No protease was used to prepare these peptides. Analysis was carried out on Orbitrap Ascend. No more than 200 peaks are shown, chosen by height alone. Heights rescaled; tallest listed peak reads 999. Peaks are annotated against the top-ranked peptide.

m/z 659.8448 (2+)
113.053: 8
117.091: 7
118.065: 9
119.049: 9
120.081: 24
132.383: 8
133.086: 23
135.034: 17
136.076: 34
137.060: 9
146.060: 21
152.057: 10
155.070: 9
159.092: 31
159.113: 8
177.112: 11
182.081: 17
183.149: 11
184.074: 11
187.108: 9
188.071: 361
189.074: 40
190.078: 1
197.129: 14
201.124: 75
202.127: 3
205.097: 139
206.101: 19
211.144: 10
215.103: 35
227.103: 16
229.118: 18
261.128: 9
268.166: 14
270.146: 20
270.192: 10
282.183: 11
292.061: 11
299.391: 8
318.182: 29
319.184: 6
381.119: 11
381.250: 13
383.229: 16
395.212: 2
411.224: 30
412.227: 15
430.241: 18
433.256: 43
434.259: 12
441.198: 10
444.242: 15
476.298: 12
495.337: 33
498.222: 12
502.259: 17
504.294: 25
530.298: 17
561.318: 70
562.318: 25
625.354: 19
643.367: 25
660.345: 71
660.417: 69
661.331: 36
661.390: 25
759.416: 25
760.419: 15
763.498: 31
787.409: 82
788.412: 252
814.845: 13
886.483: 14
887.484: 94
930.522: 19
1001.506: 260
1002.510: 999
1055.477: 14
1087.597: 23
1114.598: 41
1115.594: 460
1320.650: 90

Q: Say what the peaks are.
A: {"205.097": "y1 +W", "318.182": "y2 +I", "270.192": "b2 +RL", "433.256": "b3 +Y", "504.294": "b4 +A", "561.318": "b5 +G", "787.409": "b7 +PE", "886.483": "b8 +V", "1001.506": "b9 +D", "1114.598": "b10 +I", "476.298": "a4", "759.416": "a7", "441.198": "int(PEVD)", "136.076": "imm Y", "159.092": "imm W", "206.101": "y1 isotope", "319.184": "y2 isotope", "434.259": "b3 isotope", "562.318": "b5 isotope", "760.419": "a7 isotope"}

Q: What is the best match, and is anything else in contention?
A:
1. RLYAGPEVDIW | 0.99

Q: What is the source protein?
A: 5'-AMP-activated protein kinase catalytic subunit alpha-2 (PRKAA2, P54646), residues 188 to 198; the same sequence is also encoded elsewhere (other genes: 1).

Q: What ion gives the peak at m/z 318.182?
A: Identity of m/z 318.182: y2 - the last 2 residues (IW), charge 1+.

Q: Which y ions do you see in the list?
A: y1 and y2.

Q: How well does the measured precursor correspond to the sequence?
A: Referenced to the computed m/z of 659.8431, the error is +2.5 ppm.